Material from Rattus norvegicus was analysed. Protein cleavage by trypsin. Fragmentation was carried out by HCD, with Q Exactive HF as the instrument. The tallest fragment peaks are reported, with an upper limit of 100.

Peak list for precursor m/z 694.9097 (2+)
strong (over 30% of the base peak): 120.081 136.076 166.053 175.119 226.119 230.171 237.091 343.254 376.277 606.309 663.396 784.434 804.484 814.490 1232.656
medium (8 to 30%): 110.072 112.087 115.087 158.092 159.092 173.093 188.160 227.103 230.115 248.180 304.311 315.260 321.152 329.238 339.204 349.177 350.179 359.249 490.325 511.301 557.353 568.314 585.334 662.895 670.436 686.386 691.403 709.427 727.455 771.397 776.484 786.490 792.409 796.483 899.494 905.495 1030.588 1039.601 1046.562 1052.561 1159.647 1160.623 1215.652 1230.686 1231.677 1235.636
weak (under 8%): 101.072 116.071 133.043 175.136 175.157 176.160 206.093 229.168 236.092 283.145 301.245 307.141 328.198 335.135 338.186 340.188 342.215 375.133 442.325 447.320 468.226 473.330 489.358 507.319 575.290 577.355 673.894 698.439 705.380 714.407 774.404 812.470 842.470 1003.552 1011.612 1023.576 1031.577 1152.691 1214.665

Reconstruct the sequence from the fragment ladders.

Precursor m/z 694.9097 at 2+ works out to 1387.805 Da neutral mass.

y series, read from the C-terminus, beginning at water plus a proton (19.018):
y1 175.119: +156.101 = R
y? 585.334: +410.215 = an unread stretch
y? 812.470: +227.136 = possibly A + R, or L/I + N, or Q + V
y? 899.494: +87.024 = S
y? 1046.562: +147.068 = F
Last y -> MH+ (whole peptide): 342.25 = L/I with the terminal +229.16

Here is the b series, read from the N-terminus and starting from a proton (1.007):
b1 343.254: +342.247 = L/I with the terminal +229.16
b2 490.325: +147.071 = F
b3 577.355: +87.030 = S
b4 691.403: +114.048 = N
b5 804.484: +113.081 = L/I
b7 1030.588: +226.104 = possibly E + P
Step from the last b ion to MH+ less water: 340.21 = an unread stretch

Given the precursor mass, the b ion at 1030.588 and the y ion at 175.119 break bonds that are 184.11 apart: possibly A + L/I

So far the sequence reads [+229.1629]-LFSNL[gap 226.104][gap 184.11]R, with masses in place of the unread parts. Leu and Ile weigh the same, so both are written L.

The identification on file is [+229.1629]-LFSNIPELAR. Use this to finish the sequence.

The gap of 226.104 is PE, calculated 226.095.
The gap of 184.11 is LA, calculated 184.121.
The peptide's calculated mass is 1387.803 Da.

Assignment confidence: 99%
Fragment ions: Imm-R-NH3 (112.087), Imm-F (120.081), y1-NH3+ (158.092), y1+ (175.119), tag ion (230.171), a1+ (315.260), int(IPE) (340.188), y3-NH3+ (342.215), b1+ (343.254), b2+ (490.325), y5-NH3+ (568.314), b3+ (577.355), y5+ (585.334), parent-NH3++ (686.386), b4+ (691.403), a5+ (776.484), b5+ (804.484), y7+ (812.470), y8+ (899.494), b7+ (1030.588), y9+ (1046.562)